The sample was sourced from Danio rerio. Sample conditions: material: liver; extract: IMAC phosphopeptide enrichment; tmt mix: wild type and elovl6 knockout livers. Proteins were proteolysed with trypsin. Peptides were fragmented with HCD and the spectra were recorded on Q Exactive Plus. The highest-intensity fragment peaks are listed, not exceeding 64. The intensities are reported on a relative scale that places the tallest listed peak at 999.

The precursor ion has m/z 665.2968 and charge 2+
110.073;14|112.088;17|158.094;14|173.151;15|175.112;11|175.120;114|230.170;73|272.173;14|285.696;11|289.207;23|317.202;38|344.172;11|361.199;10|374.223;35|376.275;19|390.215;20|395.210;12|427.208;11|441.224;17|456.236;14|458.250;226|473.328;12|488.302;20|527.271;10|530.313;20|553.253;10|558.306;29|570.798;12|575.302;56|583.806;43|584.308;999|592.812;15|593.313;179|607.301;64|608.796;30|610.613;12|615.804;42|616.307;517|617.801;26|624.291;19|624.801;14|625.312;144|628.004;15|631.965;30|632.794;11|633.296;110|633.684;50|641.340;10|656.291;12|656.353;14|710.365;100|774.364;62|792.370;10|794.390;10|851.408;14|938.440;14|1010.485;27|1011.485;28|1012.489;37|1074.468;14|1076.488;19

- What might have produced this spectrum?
  - (tmt)-SGPSM(ox)S(ph)PWR - confident

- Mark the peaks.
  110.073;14 ?|112.088;17 ?|158.094;14 y1-NH3|173.151;15 ?|175.112;11 ?|175.120;114 y1|230.170;73 tag ion|272.173;14 ?|285.696;11 ?|289.207;23 a1|317.202;38 b1|344.172;11 y2-NH3|361.199;10 y2|374.223;35 b2|376.275;19 ?|390.215;20 ?|395.210;12 ?|427.208;11 ?|441.224;17 y3-NH3|456.236;14 ?|458.250;226 y3|473.328;12 ?|488.302;20 ?|527.271;10 y4-H3PO4|530.313;20 a4|553.253;10 ?|558.306;29 b4|570.798;12 ?|575.302;56 ?|583.806;43 ?|584.308;999 ?|592.812;15 ?|593.313;179 ?|607.301;64 ?|608.796;30 ?|610.613;12 ?|615.804;42 ?|616.307;517 parent-H3PO4(2+)|617.801;26 ?|624.291;19 ?|624.801;14 ?|625.312;144 ?|628.004;15 ?|631.965;30 ?|632.794;11 ?|633.296;110 parent-CH4SO(2+)|633.684;50 ?|641.340;10 b5-CH4SO|656.291;12 parent-H2O(2+)|656.353;14 ?|710.365;100 ?|774.364;62 b6-H3PO4|792.370;10 ?|794.390;10 ?|851.408;14 ?|938.440;14 ?|1010.485;27 ?|1011.485;28 ?|1012.489;37 ?|1074.468;14 ?|1076.488;19 ?

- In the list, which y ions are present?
  y1, y2 and y3.

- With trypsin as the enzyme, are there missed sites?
  None were missed.